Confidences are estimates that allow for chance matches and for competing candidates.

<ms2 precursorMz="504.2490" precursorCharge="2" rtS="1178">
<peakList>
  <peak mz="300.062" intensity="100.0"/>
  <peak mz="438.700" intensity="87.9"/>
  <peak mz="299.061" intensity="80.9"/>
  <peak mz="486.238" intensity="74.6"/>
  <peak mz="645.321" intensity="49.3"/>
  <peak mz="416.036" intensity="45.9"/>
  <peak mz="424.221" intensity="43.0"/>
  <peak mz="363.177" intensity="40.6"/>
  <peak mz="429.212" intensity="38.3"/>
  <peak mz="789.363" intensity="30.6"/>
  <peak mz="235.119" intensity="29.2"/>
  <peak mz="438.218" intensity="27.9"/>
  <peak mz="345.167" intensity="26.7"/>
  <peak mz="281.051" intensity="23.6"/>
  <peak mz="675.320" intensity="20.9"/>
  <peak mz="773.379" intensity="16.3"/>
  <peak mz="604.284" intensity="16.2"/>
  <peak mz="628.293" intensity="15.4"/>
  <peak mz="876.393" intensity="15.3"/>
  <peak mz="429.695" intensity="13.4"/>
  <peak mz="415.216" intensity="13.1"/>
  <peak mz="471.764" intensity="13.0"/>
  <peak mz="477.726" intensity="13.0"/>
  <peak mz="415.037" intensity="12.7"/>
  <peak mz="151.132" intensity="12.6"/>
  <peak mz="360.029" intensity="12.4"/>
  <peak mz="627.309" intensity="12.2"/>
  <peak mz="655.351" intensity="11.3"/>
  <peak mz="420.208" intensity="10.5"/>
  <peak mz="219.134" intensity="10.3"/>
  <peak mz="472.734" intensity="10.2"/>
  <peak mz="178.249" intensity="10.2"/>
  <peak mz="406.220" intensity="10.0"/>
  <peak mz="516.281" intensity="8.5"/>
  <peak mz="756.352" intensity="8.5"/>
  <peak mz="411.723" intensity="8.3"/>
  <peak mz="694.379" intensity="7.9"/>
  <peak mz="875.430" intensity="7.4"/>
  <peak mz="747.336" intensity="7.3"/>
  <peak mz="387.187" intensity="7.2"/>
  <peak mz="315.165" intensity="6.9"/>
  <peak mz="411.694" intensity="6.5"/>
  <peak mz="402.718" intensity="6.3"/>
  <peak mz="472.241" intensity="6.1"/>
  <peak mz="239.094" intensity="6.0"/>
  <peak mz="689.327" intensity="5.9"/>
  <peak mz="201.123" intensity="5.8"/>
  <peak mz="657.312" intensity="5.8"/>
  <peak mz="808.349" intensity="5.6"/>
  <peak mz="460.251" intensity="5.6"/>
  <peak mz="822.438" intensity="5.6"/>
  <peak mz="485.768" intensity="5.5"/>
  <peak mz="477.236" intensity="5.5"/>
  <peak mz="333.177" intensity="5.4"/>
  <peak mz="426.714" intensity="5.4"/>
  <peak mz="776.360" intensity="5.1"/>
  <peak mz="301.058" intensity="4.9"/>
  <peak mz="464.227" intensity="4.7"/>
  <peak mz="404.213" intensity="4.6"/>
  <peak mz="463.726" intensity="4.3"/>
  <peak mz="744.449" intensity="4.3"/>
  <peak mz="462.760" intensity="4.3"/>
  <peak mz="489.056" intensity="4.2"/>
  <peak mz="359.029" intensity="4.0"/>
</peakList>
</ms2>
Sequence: HPQPGSANSL
Probability: 0.99
Monoisotopic mass: 1006.4832 Da
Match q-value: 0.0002
Observed mass: 1006.483 Da
Order not shown by the fragments: H1-P2, P4-S6
Peak labels:
  201.123 y2-H2O
  219.134 y2
  235.119 b2
  315.165 y3-H2O
  333.177 y3
  345.167 b3-H2O
  363.177 b3
  387.187 y4-NH3
  404.213 y4
  429.695 b9-H2O²⁺
  438.700 b9²⁺
  604.284 b6
  627.309 y7-H2O
  628.293 y7-NH3
  645.321 y7
  657.312 b7-H2O
  675.320 b7
  756.352 y8-NH3
  773.379 y8
  789.363 b8
  876.393 b9

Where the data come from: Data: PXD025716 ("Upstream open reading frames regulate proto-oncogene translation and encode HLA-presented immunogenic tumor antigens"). The material is from Homo sapiens. The sample: material: CD34-enriched hematopoietic progenitor cells from mobilized blood; clinical group: benign (no hematological malignancy); extract: HLA class I peptides (W6/32 immunoaffinity); method: nano-LC-MS/MS, Orbitrap Fusion Lumos, CID, positive. Protease treatment was omitted before the peptides were measured. Tandem mass spectra were obtained by CID.